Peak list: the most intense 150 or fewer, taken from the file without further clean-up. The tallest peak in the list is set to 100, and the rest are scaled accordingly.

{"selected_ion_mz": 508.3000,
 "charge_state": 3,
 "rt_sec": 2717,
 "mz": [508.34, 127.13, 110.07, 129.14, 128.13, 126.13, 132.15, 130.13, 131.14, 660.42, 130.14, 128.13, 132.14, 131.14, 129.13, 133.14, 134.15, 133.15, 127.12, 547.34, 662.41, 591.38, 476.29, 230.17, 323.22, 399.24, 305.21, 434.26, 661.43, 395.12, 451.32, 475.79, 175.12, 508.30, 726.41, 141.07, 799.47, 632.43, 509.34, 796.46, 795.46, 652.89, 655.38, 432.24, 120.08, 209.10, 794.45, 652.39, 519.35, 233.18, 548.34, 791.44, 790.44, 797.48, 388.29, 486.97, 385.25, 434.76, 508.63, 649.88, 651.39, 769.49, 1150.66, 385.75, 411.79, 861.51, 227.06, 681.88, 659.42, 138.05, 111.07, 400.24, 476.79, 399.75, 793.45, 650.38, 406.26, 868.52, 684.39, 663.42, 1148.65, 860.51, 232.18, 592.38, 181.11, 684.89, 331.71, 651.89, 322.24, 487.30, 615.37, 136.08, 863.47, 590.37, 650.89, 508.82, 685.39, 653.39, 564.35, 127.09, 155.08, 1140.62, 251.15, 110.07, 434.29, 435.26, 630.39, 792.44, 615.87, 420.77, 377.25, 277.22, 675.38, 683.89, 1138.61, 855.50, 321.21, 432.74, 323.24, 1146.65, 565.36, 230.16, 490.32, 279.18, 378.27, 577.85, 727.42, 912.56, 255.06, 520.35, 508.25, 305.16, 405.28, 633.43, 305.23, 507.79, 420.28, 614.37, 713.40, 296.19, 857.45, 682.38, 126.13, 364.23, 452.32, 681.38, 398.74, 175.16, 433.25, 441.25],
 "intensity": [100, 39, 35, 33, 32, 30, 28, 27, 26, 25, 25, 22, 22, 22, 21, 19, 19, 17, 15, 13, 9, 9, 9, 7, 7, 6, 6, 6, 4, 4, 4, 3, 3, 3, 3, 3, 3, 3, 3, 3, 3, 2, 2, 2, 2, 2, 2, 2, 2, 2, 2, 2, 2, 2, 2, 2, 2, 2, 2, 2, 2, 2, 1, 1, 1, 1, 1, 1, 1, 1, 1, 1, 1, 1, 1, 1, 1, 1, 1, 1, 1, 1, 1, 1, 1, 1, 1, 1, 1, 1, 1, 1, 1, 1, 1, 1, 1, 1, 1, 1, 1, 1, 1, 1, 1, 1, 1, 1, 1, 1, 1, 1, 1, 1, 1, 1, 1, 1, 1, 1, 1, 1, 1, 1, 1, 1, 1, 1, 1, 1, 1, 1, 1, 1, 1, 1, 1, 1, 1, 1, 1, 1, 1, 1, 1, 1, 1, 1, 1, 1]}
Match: [TMTpro]-EILHAM[Oxidation]GK[TMTpro]
Confidence: 99%
Elemental formula: C55[13C]14H117N13[15N]4O18S | Bonds covered: 6 of 7 | Species: Homo sapiens | Measured neutral mass: 1521.878 Da | Stretches of unproven order: M6-G7
Annotated peaks: tag reporter = 127.13; imm H = 110.07; tag reporter = 129.14; tag reporter = 128.13; tag reporter = 126.13; tag reporter = 132.15; tag reporter = 130.13; tag reporter = 131.14; b3 = 660.42; tag reporter = 130.14; tag reporter = 128.13; tag reporter = 132.14; tag reporter = 131.14; tag reporter = 129.13; tag reporter = 133.14; tag reporter = 134.15; tag reporter = 133.15; tag reporter = 127.12; b2 = 547.34; y4-CH4SO = 662.41; y3-CH4SO = 591.38; b4^2 = 399.24; intact tag = 305.21; b1 = 434.26; b3+i = 661.43; y1 = 451.32; parent^3 = 508.30; y4 = 726.41; y5-CH4SO = 799.47; a3 = 632.43; y3 = 655.38; y5^2 = 432.24; int(HA) = 209.10; a2 = 519.35; b2+i = 548.34; b4 = 797.48; parent-CH4SO^3 = 486.97; b5^2 = 434.76; parent^3+i = 508.63; a4 = 769.49; imm H+i = 111.07; y5-CH4SO^2 = 400.24; b4^2+i = 399.75; a1 = 406.26; b5 = 868.52; y4-CH4SO+i = 663.42; y3-CH4SO+i = 592.38; int(HA-CO) = 181.11; parent-CH4SO^3+i = 487.30; y5 = 863.47; int(LH) = 251.15; y1-NH3 = 434.29; b5^2+i = 435.26; y5^2+i = 432.74; y4+i = 727.42; y6-CH4SO = 912.56; a2+i = 520.35; a3+i = 633.43; tag reporter = 126.13; y1+i = 452.32

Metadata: Source organism: Homo sapiens. Protein digestion was performed with trypsin. Peptides were fragmented with HCD and the spectra were recorded on Orbitrap Exploris 480.